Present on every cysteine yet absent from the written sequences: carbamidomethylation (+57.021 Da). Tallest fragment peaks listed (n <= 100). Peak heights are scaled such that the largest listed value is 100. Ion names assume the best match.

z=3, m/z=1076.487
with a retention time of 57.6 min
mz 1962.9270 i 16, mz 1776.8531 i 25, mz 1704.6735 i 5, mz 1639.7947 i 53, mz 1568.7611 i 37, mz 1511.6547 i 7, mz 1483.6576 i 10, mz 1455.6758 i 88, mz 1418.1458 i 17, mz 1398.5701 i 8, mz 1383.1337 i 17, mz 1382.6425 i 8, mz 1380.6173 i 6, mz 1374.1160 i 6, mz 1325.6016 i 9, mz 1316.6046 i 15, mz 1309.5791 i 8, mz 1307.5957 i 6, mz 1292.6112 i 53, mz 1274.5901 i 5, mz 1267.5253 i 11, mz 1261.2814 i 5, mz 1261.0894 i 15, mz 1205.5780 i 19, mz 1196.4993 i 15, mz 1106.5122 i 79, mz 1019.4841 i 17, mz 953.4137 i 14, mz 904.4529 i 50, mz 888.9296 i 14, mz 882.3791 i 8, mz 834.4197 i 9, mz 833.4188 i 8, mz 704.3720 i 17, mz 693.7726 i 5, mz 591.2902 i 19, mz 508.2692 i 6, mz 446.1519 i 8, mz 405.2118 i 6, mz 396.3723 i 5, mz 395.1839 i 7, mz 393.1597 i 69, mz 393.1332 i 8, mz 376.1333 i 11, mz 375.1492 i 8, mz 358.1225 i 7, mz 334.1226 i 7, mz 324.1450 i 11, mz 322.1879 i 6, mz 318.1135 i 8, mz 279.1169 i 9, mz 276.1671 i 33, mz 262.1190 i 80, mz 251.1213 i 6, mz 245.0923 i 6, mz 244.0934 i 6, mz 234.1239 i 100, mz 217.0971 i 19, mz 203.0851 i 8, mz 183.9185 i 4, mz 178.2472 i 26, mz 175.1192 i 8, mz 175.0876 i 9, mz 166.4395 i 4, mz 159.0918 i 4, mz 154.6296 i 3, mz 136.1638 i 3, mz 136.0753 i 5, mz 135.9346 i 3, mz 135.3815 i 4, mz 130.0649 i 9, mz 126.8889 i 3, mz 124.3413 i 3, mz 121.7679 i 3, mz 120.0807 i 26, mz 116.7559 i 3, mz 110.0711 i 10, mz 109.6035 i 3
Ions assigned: 175.1192 [y1 +R] | 276.1671 [y2 +T] | 405.2118 [y3 +E] | 591.2902 [y4 +W] | 704.3720 [y5 +I] | 833.4188 [y6 +E] | 904.4529 [y7 +A] | 1019.4841 [y8 +D] | 1106.5122 [y9 +S] | 1205.5780 [y10 +V] | 1292.6112 [y11 +S] | 1455.6758 [y12 +Y] | 1568.7611 [y13 +I] | 1639.7947 [y14 +A] | 1776.8531 [y15 +H] | 888.9296 [y15^2] | 1962.9270 [y16 +W] | 1261.0894 [y21^2] | 1382.6425 [y23^2 +DQ] | 1418.1458 [y24^2 +A] | 1483.6576 [y25^2 +M] | 262.1190 [b2 +NF] | 393.1597 [b3 +M] | 1274.5901 [y11-H2O] | 1316.6046 [y22-NH3^2] | 1374.1160 [y23-NH3^2] | 245.0923 [b2-NH3] | 375.1492 [b3-H2O] | 376.1333 [b3-NH3] | 234.1239 [a2] | 203.0851 [MA internal] | 244.0934 [DQ internal] | 251.1213 [FM-CO internal] | 279.1169 [FM internal] | 318.1135 [MAD internal] | 322.1879 [HAI internal] | 324.1450 [WH internal] | 395.1839 [WHA internal] | 446.1519 [SNED internal] | 508.2692 [IWHA internal] | 110.0711 [H immonium] | 120.0807 [F immonium] | 136.0753 [Y immonium] | 159.0918 [W immonium] | 1383.1337 [y23^2+i]
Assignment: NFMADQSNEDIWHAIYSVSDAEIWETR
Confidence: 99%
Modified residues: none
Formula: C142H203N37O48S
Calculated mass: 3226.4302 Da
Intensity explained: 81%
Cleavages seen: 20 of 26
Precursor neutral mass: 3226.439 Da

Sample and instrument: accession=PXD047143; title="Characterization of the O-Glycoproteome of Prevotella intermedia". The sample under study is from Prevotella intermedia ATCC 25611 = DSM 20706. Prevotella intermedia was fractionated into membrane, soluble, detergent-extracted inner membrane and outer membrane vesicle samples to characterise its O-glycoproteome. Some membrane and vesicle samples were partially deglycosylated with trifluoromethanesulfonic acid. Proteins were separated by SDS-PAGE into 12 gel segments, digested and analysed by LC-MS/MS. Digest: trypsin. The measurements were made on Orbitrap Fusion Lumos.